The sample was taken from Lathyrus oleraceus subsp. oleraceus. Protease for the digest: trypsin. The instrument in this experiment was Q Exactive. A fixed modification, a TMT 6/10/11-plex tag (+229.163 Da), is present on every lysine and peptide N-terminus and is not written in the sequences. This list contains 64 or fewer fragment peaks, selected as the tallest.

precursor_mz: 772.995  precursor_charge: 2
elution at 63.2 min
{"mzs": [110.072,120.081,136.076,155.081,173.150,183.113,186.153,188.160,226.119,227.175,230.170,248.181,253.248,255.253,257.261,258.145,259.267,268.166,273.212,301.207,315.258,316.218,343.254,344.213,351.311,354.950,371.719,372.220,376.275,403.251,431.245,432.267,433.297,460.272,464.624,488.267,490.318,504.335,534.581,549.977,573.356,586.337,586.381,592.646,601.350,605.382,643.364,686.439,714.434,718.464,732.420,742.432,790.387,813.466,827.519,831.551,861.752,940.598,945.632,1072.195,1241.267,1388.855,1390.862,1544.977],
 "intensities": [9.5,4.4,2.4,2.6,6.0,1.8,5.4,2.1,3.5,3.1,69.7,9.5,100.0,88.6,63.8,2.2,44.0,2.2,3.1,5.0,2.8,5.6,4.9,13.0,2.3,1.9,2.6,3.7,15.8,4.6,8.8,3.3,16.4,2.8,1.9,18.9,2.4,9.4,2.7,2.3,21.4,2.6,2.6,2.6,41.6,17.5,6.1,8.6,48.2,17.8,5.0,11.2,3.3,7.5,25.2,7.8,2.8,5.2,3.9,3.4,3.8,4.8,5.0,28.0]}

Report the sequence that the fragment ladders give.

Converting the precursor at m/z 772.995 (2+) to neutral mass gives 1543.975 Da.

Start at 19.018 (water plus a proton) and follow the y series from the C-terminus:
y1 376.275: +357.257 = K(+229.16)
y2 433.297: +57.022 = G
y3 504.335: +71.038 = A
y4 605.382: +101.047 = T
y5 718.464: +113.082 = L/I
y6 831.551: +113.087 = L/I
Intact peptide (MH+) less the final y ion: 713.43 = an unread stretch

b series, read from the N-terminus, beginning at a proton (1.007):
b1 344.213: +343.206 = N with the terminal +229.16
b2 431.245: +87.032 = S
b3 488.267: +57.022 = G
b4 601.350: +113.083 = L/I
b5 714.434: +113.084 = L/I
b6 827.519: +113.085 = L/I
b7 940.598: +113.079 = L/I

The matching sequence is NSGLLILTAGK, which has a calculated mass of 1543.970 Da. The mass differences alone cannot distinguish L from I.

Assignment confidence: 99%
Assignments: y1+ +K = 376.275; y2+ +G = 433.297; y3+ +A = 504.335; y4+ +T = 605.382; y5+ +L = 718.464; y6+ +I = 831.551; b1+ +N = 344.213; b2+ +S = 431.245; b3+ +G = 488.267; b4+ +L = 601.350; b5+ +L = 714.434; b6+ +I = 827.519; b7+ +L = 940.598; a1+ = 316.218; a2+ = 403.251; a3+ = 460.272; a4+ = 573.356; a5+ = 686.439; parent+ = 1544.977; internal SGL = 258.145; cleaved tag = 230.170